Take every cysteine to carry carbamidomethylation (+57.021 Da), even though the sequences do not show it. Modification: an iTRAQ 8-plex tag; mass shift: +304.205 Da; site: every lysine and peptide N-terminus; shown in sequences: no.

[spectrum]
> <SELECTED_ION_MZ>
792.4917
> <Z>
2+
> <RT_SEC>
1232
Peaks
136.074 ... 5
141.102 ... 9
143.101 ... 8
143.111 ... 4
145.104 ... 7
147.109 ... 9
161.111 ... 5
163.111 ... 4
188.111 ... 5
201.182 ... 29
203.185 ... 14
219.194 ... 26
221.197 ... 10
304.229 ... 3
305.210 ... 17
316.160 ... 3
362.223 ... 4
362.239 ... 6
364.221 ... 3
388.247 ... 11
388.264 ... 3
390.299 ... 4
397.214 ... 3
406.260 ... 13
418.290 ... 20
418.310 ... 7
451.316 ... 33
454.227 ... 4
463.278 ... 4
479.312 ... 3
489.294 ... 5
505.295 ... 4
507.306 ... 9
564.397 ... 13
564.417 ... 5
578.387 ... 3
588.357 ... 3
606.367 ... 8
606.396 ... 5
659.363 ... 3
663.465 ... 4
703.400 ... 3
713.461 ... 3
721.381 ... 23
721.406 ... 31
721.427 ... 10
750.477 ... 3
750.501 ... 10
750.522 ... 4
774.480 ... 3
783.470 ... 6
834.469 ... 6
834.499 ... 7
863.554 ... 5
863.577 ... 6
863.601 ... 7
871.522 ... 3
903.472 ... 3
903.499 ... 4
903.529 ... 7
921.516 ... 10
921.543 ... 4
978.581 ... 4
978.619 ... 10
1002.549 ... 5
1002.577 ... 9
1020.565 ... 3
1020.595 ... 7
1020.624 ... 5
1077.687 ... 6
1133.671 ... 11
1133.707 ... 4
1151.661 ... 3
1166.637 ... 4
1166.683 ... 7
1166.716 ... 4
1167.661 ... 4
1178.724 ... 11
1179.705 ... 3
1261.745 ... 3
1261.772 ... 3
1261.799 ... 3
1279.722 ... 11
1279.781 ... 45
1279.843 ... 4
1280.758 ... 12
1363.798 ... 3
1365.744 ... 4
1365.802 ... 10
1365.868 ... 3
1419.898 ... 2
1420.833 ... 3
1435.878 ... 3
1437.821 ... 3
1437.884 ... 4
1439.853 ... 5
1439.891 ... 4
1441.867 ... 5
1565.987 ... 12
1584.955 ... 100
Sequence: TTVDISVLK (prob. 65%); else TTVDISVIK (prob. 35%)
Explained peaks (first sequence):
451.316 y(1)
564.397 y(2)
663.465 y(3)
750.501 y(4)
863.577 y(5)
978.619 y(6)
1077.687 y(7)
1178.724 y(8)
406.260 b(1)
507.306 b(2)
606.367 b(3)
721.406 b(4)
834.499 b(5)
921.516 b(6)
1020.595 b(7)
1133.671 b(8)
489.294 b(2)-H2O
588.357 b(3)-H2O
703.400 b(4)-H2O
903.499 b(6)-H2O
1002.577 b(7)-H2O
479.312 a(2)
578.387 a(3)
305.210 cleaved tag

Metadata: This sample is of Arachis hypogaea origin. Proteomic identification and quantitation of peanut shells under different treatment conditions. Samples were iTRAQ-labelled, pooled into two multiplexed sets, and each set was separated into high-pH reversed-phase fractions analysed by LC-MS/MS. Sample details: run type: fraction series; material: shell; extract: high-pH reversed-phase peptide fraction; itraq channels: mixed treatment conditions. Enzyme used for proteolysis: trypsin. Analysis was carried out on TripleTOF 5600.